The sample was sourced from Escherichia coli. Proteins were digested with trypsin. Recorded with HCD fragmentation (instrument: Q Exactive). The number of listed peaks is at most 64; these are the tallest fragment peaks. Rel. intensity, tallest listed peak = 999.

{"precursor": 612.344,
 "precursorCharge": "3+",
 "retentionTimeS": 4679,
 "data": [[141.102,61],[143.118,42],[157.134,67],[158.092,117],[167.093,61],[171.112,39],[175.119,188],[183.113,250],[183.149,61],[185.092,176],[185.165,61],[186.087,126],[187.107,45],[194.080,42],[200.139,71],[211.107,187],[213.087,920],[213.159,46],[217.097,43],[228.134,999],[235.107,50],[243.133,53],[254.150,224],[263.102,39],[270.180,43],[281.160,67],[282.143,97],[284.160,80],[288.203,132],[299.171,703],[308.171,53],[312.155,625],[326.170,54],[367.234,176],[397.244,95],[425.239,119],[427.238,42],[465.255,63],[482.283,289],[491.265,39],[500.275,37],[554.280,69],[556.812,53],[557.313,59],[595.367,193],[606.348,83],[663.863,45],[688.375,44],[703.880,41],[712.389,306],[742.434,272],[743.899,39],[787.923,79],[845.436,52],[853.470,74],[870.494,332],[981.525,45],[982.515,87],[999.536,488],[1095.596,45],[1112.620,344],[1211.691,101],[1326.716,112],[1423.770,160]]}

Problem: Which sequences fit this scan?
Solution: LNALPDVLEQFIH(+57.02)LR - 0.90

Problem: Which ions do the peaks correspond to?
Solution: 175.12 y1+ +R, 288.20 y2+ +L, 482.28 y3+ +H(+57.02), 595.37 y4+ +I, 742.43 y5+ +F, 870.49 y6+ +Q, 999.54 y7+ +E, 500.28 y7++, 1112.62 y8+ +L, 556.81 y8++, 1211.69 y9+ +V, 606.35 y9++, 1326.72 y10+ +D, 663.86 y10++, 1423.77 y11+ +P, 712.39 y11++, 228.13 b2+ +LN, 299.17 b3+ +A, 158.09 y1-NH3+, 465.26 y3-NH3+, 853.47 y6-NH3+, 427.24 y6-NH3++, 981.53 y7-H2O+, 982.52 y7-NH3+, 491.27 y7-H2O++, 1095.60 y8-NH3+, 703.88 y11-NH3++, 211.11 b2-NH3+, 281.16 b3-H2O+, 282.14 b3-NH3+, 200.14 a2+, 185.09 int. PD-CO, 185.17 int. VL-CO, 186.09 int. NA, 213.09 int. PD, 213.16 int. VL, 243.13 int. LE, 308.17 int. IH(+57.02), 312.16 int. PDV, 326.17 int. LPD, 425.24 int. LPDV, 554.28 int. PDVLE, 557.31 y8++ isotope